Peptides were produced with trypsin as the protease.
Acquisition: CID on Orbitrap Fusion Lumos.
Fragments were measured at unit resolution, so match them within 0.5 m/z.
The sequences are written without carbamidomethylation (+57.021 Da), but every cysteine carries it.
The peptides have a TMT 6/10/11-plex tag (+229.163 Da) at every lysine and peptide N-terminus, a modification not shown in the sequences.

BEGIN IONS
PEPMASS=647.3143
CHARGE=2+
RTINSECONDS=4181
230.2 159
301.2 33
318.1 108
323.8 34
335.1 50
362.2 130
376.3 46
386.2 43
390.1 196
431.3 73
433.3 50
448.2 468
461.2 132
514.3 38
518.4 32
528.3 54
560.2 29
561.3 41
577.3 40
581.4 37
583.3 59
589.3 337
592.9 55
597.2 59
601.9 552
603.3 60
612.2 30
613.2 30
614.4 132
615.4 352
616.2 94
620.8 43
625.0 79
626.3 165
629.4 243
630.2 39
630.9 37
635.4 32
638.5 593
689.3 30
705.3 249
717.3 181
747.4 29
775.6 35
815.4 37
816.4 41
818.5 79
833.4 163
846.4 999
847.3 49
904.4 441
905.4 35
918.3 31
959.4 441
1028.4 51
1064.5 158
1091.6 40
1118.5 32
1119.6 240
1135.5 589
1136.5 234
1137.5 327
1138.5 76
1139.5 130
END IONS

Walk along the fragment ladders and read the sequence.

The precursor sits at m/z 647.3143 with charge 2+, so the neutral mass is 1292.614 Da.

Starting from water plus a proton (19.018), the y series reads from the C-terminus:
y2 335.1: +316.1 = maybe C(+57.02) + R; order not shown
y3 448.2: +113.1 = L/I
y4 577.3: +129.1 = E
y(n) 705.3: +128.0 = maybe Q, or A + G; order not shown
y(n) 833.4: +128.1 = Q
y(n) 904.4: +71.0 = A
Gap from the last y ion to MH+: 389.2 = C(+57.02) with the terminal +229.16

The b ladder begins at 1.007 (a proton) and is read from the N-terminus:
b1 390.1: +389.1 = C(+57.02) with the terminal +229.16
b2 461.2: +71.1 = A
b3 589.3: +128.1 = Q
b(n) 717.3: +128.0 = maybe Q, or A + G; order not shown
b(n) 846.4: +129.1 = E
b(n) 959.4: +113.0 = L/I
b(n) 1119.6: +160.2 = C(+57.02)
Delta mass, final b ion to full peptide (MH+ minus water): 156.0 = R

Sequence with mass gaps: CAQ(128.0 Da)ELCR. L stands for leucine or isoleucine, which have the same mass.

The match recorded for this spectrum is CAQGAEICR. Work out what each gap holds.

128.0: GA, 128.059 by calculation
Calculated mass 1292.617 Da; observed 1292.614 Da.

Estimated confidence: confident
Identified fragments:
y2 +CR 335.1
y3 +I 448.2
y4 +E 577.3
y6 +GA 705.3
y7 +Q 833.4
y8 +A 904.4
b1 +C 390.1
b2 +A 461.2
b3 +Q 589.3
b5 +GA 717.3
b6 +E 846.4
b7 +I 959.4
b8 +C 1119.6
y2-17 318.1
y4-17 560.2
y7-18 815.4
y7-17 816.4
b4-17 629.4
a1 362.2
a2 433.3
a3 561.3
precursor-18^2 638.5
b6 13C 847.3
y8 13C 905.4